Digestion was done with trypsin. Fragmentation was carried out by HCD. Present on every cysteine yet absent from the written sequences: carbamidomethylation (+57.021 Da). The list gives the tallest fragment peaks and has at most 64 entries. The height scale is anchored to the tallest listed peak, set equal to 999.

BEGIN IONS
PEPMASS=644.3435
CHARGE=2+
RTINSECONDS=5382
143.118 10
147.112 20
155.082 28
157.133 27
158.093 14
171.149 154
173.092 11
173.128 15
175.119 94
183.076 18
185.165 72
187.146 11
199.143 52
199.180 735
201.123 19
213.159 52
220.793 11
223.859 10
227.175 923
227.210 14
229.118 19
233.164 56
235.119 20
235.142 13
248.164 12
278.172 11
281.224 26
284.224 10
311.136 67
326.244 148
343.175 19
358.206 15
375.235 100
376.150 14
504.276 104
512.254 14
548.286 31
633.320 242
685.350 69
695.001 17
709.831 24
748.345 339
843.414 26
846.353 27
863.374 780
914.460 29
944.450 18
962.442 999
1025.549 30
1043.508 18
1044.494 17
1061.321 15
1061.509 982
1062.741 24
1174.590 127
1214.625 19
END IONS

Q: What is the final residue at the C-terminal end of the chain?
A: Arginine, symbol R.

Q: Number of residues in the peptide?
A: Peptide length = 11 residues.

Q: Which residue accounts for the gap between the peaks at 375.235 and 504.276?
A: Measured gap 129.041 versus residue mass 129.043: a match to glutamate (E).

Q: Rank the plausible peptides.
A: ILVVDDEESIR (0.99)

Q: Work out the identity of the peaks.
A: 175.119 -> y1; 375.235 -> y3; 504.276 -> y4; 633.320 -> y5; 748.345 -> y6; 863.374 -> y7; 962.442 -> y8; 1061.509 -> y9; 1174.590 -> y10; 227.175 -> b2; 326.244 -> b3; 158.093 -> y1-NH3; 358.206 -> y3-NH3; 846.353 -> y7-NH3; 1043.508 -> y9-H2O; 199.180 -> a2; 171.149 -> VV-CO internal; 173.128 -> SI-CO internal; 185.165 -> LV-CO internal; 199.143 -> VV internal; 201.123 -> SI internal; 213.159 -> LV internal

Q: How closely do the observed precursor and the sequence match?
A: Calculated m/z: 644.3432; error: +0.5 ppm.

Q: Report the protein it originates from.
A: Fis family transcriptional regulator (AZI86_12160, A0A150WM96, Bdellovibrio bacteriovorus), residues 5 to 15; the same sequence is also encoded elsewhere (other genes: 3).